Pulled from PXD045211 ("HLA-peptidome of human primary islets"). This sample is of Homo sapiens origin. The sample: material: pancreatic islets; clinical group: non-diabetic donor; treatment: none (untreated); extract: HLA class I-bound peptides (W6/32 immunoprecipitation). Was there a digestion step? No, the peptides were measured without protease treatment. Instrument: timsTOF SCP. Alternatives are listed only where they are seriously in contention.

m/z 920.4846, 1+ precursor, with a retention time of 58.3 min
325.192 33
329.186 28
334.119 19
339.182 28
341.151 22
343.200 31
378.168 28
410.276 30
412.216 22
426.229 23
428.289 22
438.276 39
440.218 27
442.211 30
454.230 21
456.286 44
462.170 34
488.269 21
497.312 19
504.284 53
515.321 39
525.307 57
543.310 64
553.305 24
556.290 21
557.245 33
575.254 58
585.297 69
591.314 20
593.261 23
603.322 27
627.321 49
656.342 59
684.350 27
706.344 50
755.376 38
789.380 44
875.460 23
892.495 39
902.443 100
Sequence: TLLGASMDI
Probability: 0.99
Other possibilities: n/a
Mods: none | Elemental formula: C39H69N9O14S | Precursor error: +9.6 ppm | Matched intensity: 39% | Taxon: Homo sapiens | Observed mass: 919.477 Da | Residues the ladder does not order: T1-L2, G4-A5, M7-D8
Ion assignments: 378.168 (y(3)) | 593.261 (y(6)) | 706.344 (y(7)) | 456.286 (b(5)) | 543.310 (b(6)) | 789.380 (b(8)) | 575.254 (y(6)-H2O) | 438.276 (b(5)-H2O) | 525.307 (b(6)-H2O) | 656.342 (b(7)-H2O) | 428.289 (a(5)) | 515.321 (a(6)) | 329.186 (LGAS internal)